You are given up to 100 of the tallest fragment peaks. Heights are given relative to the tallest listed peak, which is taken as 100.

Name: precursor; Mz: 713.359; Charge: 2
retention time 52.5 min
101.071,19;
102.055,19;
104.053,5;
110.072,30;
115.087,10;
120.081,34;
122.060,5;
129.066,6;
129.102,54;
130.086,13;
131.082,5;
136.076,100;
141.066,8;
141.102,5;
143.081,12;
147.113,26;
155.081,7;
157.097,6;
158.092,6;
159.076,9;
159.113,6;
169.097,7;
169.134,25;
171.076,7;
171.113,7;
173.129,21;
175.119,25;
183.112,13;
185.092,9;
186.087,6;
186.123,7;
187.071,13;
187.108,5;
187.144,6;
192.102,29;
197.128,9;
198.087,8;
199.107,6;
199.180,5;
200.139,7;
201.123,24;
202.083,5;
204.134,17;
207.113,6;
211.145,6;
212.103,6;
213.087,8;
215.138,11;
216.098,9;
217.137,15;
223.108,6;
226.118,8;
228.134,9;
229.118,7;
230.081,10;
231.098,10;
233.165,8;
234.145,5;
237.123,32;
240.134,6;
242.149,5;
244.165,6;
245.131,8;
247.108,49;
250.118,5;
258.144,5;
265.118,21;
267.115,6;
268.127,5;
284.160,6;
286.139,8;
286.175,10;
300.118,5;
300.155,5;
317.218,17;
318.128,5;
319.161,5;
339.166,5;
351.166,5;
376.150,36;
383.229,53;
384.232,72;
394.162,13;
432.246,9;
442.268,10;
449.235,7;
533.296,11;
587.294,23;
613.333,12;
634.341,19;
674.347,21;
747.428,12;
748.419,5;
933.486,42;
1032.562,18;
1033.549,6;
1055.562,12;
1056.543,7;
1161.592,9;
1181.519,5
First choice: YTEVGEITTDLGK
Confidence in the match: 99%
Mods: none; Matched intensity: 40%; Bonds covered: 10 of 12; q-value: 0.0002; Precursor neutral mass: 1424.703 Da; Specificity: one end was not made by the enzyme; Residues the ladder does not order: Y1-T2, G5-E6
Peak assignments:
102.06,immonium E
129.10,y1-H2O+
130.09,y1-NH3+
136.08,immonium Y
147.11,y1+
186.12,y2-H2O+
187.11,y2-NH3+
204.13,y2+
237.12,a2+
247.11,b2-H2O+
265.12,b2+
268.13,int. EVG-H2O
286.14,int. EVG
300.12,int. TTD-H2O
300.16,int. GEI
317.22,y3+
318.13,int. TTD
376.15,b3-H2O+
394.16,b3+
432.25,y4+
533.30,y5+
634.34,y6+
747.43,y7+
933.49,y9+
1032.56,y10+
1161.59,y11+

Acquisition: The sample was obtained from Drosophila melanogaster. Proteins were cut into peptides with trypsin. Run on Q Exactive, fragmented with HCD.